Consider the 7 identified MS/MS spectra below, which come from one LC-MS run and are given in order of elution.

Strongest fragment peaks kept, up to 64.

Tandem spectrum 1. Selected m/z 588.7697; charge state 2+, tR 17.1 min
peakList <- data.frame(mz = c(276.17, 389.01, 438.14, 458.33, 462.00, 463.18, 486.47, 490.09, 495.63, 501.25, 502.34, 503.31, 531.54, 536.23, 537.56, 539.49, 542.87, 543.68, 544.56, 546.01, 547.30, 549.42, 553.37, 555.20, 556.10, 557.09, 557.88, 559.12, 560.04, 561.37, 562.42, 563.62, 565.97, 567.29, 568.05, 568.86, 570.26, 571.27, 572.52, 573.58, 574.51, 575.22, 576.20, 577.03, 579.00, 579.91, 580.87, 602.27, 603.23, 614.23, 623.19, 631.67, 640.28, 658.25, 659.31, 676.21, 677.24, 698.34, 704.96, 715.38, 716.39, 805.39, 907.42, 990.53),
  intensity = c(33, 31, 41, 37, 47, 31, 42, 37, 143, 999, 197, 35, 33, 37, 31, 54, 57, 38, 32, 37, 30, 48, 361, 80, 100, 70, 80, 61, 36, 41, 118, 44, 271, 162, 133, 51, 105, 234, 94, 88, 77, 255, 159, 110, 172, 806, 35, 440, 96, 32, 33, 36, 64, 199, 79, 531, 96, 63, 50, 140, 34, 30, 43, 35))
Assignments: y2+ +TR 276.17; y4+ +PQ 501.25; y5+ +T 602.27; y6+ +L 715.38; y8+ +DC(cam) 990.53; y8++ 495.63; b5+ 575.22; b6+ +T 676.21; y6-NH3+ 698.34; b6-H2O+ 658.25; p-H2O++ 579.91; y4+ isotope 502.34; y5+ isotope 603.23; b6-H2O+ isotope 659.31; b6+ isotope 677.24; y6+ isotope 716.39
Suggested sequence: GEDC(cam)LTPQTR
Estimated probability: 99%
Monoisotopic mass: 1175.5241 Da; Precursor mass error: +0.6 ppm; Protein's organism: Rattus norvegicus; Order taken from the database: G1-E2, D3-C4, P7-Q8, T9-R10

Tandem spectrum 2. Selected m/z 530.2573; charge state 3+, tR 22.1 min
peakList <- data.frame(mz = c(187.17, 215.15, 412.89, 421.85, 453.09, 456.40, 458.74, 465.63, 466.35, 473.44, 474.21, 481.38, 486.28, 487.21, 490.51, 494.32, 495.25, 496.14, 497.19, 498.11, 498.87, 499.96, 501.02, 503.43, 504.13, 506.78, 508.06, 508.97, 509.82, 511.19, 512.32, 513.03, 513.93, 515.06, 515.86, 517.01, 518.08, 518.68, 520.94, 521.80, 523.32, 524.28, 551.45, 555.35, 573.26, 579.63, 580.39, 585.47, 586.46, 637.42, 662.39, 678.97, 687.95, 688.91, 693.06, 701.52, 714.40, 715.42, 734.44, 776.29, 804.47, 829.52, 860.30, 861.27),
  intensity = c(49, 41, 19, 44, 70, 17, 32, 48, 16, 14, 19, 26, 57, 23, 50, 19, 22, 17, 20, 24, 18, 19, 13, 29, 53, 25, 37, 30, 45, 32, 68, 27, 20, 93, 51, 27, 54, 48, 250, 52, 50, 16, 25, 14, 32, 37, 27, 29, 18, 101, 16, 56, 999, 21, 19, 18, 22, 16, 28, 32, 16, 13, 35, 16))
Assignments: y9++ 515.06; y11++ +DE 637.42; y12++ +T 687.95; b2+ +TL 215.15; b8+ 860.30; a2+ 187.17; b8+ isotope 861.27
Suggested sequence: TLTDEVNSPDADRR
Estimated probability: 99%
Monoisotopic mass: 1587.7489 Da; Precursor mass error: +0.8 ppm; Order taken from the database: T1-L2, D4-E5, V6-S8, P9-R14

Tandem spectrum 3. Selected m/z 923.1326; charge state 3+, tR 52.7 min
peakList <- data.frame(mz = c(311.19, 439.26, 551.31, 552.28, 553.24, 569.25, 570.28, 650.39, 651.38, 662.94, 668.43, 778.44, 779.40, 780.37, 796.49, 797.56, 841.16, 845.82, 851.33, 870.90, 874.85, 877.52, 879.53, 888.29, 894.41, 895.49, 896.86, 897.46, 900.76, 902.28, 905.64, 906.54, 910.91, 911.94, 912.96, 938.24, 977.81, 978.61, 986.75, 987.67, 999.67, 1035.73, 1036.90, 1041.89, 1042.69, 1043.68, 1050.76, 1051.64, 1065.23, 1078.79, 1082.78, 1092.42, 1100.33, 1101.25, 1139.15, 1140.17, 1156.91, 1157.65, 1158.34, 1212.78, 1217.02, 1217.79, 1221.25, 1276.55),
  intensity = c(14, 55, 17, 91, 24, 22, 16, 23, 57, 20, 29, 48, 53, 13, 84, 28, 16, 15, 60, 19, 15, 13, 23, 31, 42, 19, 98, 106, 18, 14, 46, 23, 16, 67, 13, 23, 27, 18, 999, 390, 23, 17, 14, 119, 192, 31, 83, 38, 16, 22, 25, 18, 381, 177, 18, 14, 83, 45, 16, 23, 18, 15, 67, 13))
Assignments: y8+ 894.41; y12++ 662.94; y19++ 986.75; y20++ +Q 1050.76; y21++ +V 1100.33; y22++ +I 1156.91; b5+ 569.25; b6+ +V 668.43; b7+ +Q 796.49; b4-NH3+ 439.26; b5-NH3+ 552.28; b6-H2O+ 650.39; b6-NH3+ 651.38; b7-H2O+ 778.44; b11-NH3+ 1157.65; y20-H2O++ or y20-NH3++ 1041.89; b5-NH3+ isotope 553.24; y8+ isotope 895.49
Suggested sequence: QAQQIVQPPSPVAVSQSKPGC(cam)FDNGK
Estimated probability: 90%
Monoisotopic mass: 2766.3759 Da; Precursor mass error: +0.0 ppm; Protein's organism: Rattus norvegicus; Order taken from the database: Q1-Q4, P8-V14, S15-K18, P19-K26

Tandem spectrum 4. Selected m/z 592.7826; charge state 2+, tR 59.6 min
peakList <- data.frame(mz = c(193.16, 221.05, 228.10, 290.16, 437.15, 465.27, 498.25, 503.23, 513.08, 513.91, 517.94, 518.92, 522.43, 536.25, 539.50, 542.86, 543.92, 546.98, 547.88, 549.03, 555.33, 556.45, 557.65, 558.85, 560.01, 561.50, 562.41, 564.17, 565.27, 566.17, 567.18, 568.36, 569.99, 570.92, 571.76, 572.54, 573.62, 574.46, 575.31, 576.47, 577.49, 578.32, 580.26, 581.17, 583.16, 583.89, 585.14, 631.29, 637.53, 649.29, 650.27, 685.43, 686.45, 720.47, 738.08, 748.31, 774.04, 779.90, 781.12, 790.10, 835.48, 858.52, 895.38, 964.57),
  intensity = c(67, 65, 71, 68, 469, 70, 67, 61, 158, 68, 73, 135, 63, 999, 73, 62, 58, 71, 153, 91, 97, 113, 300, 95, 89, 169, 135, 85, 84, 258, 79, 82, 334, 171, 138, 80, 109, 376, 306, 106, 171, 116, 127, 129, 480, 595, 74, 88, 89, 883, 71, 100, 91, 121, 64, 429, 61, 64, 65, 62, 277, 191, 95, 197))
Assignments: y2+ +DR 290.16; y3+ +F 437.15; y6+ +AIV 720.47; y7+ +D 835.48; y8+ +E 964.57; b2+ +GY 221.05; b4+ +ED 465.27; b7+ +AIV 748.31; b8+ +F 895.38; b6-H2O+ 631.29; a2+ 193.16; y4+ or b5+ 536.25; y5+ or b6+ 649.29; p-H2O++ 583.89
Suggested sequence: GYEDAIVFDR
Estimated probability: 99%
Monoisotopic mass: 1183.5510 Da; Precursor mass error: -0.3 ppm; Protein's organism: Rattus norvegicus; Order taken from the database: G1-Y2, A5-V7, D9-R10

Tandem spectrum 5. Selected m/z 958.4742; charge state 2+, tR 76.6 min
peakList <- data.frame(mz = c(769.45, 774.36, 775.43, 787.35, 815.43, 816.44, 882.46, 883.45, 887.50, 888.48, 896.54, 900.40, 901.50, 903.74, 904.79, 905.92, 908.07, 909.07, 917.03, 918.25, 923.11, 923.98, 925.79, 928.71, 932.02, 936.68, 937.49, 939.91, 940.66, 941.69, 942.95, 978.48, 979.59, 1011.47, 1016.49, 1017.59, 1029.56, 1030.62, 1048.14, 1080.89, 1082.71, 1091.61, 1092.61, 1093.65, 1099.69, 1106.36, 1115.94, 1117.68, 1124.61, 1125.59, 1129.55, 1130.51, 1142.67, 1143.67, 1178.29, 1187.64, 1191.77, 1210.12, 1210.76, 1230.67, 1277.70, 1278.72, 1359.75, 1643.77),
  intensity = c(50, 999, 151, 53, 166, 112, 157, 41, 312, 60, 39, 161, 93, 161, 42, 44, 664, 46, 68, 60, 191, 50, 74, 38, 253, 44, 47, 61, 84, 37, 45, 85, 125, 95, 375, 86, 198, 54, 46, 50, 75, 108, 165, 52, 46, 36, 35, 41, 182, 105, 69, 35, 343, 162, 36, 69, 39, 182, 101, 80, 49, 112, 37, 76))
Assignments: y6+ 774.36; y7+ +L 887.50; y8+ +E 1016.49; y9+ +L 1129.55; y10+ +T 1230.67; y11+ +E 1359.75; b7+ 787.35; b8+ +L 900.40; b9+ +E 1029.56; b10+ +L 1142.67; b7-H2O+ 769.45; b8-H2O+ 882.46; b9-H2O+ 1011.47; b10-H2O+ 1124.61; y6+ isotope 775.43; y7+ isotope 888.48; b8+ isotope 901.50; y8+ isotope 1017.59; b9+ isotope 1030.62; y9+ isotope 1130.51; b10+ isotope 1143.67
Suggested sequence: DTVQLETLELPQDC(cam)VR
Estimated probability: 90%
Monoisotopic mass: 1914.9357 Da; Precursor mass error: -1.0 ppm; Order taken from the database: D1-L5, P11-R16

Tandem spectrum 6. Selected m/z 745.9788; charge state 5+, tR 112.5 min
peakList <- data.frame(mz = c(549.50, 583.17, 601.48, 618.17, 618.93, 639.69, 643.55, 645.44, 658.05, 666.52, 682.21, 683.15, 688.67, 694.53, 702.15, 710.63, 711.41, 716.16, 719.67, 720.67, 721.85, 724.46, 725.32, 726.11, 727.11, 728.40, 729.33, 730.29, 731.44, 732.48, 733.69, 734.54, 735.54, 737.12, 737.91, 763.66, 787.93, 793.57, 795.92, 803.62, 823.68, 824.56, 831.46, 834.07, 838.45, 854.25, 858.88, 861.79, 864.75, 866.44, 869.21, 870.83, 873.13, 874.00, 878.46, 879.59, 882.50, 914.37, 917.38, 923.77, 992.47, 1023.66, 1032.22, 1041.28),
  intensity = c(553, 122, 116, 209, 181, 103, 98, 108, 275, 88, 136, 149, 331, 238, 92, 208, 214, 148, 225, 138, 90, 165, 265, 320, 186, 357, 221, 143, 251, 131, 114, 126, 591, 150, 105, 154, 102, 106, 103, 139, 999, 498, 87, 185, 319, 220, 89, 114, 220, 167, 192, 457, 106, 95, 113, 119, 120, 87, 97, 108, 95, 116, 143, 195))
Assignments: y15++ 823.68; b10++ 601.48; b11++ +L 658.05; b13++ +YQ 803.62; b18++ or y9+ 1041.28
Suggested sequence: VHPLHDFILELYQTGSTEPVDVPPELC(cam)HGIQGK
Estimated probability: 90%
Monoisotopic mass: 3724.8559 Da; Precursor mass error: +0.5 ppm; Order taken from the database: V1-E10, Y12-Q13, T14-E18, P19-K33

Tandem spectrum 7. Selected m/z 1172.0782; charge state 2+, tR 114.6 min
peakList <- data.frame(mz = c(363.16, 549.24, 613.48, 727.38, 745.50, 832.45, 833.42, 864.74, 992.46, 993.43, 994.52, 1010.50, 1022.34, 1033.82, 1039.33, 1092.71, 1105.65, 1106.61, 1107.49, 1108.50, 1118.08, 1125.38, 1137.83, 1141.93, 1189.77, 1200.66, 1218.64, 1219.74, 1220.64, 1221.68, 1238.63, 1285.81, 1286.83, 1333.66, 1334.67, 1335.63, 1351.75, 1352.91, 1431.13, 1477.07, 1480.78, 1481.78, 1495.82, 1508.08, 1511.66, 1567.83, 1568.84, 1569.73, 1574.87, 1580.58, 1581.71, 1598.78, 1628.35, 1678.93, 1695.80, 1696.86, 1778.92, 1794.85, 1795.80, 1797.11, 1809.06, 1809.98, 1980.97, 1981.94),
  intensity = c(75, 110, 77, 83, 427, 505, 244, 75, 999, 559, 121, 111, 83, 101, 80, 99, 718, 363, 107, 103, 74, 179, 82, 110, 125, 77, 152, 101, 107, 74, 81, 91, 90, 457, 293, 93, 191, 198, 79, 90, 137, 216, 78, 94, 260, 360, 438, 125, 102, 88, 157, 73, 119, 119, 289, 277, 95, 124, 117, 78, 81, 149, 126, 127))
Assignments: y3+ +TSR 363.16; y4+ +W 549.24; y6+ +PV 745.50; y7+ +S 832.45; y8+ +C(cam) 992.46; y9+ +I 1105.65; y10+ +I 1218.64; y11+ +D 1333.66; y12+ +F 1480.78; y13+ +S 1567.83; y15+ +IQ 1809.06; b9+ 1010.50; b11+ +DI 1238.63; b12+ +I 1351.75; b13+ +C(cam) 1511.66; b14+ +S 1598.78; b16+ +PV 1794.85; b17+ +W 1980.97; y6-H2O+ 727.38; y10-H2O+ 1200.66; b11-H2O+ 1220.64; b14-NH3+ 1581.71; y14+ or b15+ 1695.80; y7+ isotope 833.42; y8+ isotope 993.43; y9+ isotope 1106.61; y10+ isotope 1219.74; b12+ isotope 1352.91; y13+ isotope 1568.84; b16+ isotope 1795.80; b17+ isotope 1981.94
Suggested sequence: SATFQIQSFDIIC(cam)SPVWTSR
Estimated probability: 99%
Monoisotopic mass: 2342.1365 Da; Precursor mass error: +2.3 ppm; Protein's organism: Rattus norvegicus; Order taken from the database: S1-Q5, I6-Q7, P15-V16, T18-R20

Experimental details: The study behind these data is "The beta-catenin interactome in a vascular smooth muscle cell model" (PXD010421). In terms of species, the sample is from Rattus norvegicus. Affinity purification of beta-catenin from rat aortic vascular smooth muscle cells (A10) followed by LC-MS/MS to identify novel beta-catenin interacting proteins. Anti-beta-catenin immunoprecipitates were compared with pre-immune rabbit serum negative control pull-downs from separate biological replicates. Sample conditions: strain: A10 (ATCC CRL-1476); material: aortic vascular smooth muscle cells; medium: high glucose DMEM with 10% fetal bovine serum; treatment: anti-beta-catenin antibody pull-down; extract: immunoprecipitate eluate. Peptides were generated by digestion with trypsin. Fragmentation was carried out by CID, with LTQ Orbitrap Elite as the instrument. Expect fragment mass errors of up to 0.5 m/z.